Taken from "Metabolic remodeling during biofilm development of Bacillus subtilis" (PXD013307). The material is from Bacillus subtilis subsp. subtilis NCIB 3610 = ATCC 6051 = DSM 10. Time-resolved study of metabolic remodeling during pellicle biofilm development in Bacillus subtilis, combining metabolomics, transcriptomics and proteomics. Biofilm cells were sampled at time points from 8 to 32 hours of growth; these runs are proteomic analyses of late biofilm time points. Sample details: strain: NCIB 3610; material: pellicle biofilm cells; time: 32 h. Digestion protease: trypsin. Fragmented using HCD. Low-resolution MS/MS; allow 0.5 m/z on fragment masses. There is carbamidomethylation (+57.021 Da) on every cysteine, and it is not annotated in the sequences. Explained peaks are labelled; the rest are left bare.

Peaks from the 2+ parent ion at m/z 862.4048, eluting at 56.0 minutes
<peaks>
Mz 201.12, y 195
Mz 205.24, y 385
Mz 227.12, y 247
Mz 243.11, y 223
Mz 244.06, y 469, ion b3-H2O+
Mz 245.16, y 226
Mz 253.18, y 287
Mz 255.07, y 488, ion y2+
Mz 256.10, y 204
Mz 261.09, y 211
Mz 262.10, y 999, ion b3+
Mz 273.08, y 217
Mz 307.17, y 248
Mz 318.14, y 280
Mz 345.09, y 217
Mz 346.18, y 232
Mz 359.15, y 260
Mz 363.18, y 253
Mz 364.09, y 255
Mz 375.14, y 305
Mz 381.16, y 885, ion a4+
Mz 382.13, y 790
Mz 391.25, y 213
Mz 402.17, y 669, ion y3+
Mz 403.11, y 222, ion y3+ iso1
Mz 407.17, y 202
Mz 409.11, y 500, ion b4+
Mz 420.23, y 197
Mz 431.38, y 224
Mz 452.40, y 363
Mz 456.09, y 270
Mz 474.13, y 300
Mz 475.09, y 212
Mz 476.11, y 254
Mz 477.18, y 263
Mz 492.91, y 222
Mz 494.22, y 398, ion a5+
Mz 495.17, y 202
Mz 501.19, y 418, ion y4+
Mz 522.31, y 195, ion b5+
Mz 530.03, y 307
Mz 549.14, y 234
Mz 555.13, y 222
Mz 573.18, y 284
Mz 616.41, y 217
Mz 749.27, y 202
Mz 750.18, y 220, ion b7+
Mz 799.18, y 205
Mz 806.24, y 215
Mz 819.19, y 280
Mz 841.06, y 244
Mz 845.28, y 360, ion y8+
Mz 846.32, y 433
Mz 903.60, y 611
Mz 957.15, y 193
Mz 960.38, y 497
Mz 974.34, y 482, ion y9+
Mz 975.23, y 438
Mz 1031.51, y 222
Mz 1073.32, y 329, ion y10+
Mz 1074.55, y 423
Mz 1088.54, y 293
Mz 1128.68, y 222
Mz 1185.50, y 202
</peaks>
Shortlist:
1. GFGFIEVEGGDDVFVH, very strong, 99%
Mods: none
Molecular formula: C80H110N18O25
Theoretical neutral mass: 1722.7890 Da
Matched intensity: 32%
Backbone bonds with an ion: 9 of 15
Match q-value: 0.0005
Species: Bacillus subtilis
Measured neutral mass: 1722.795 Da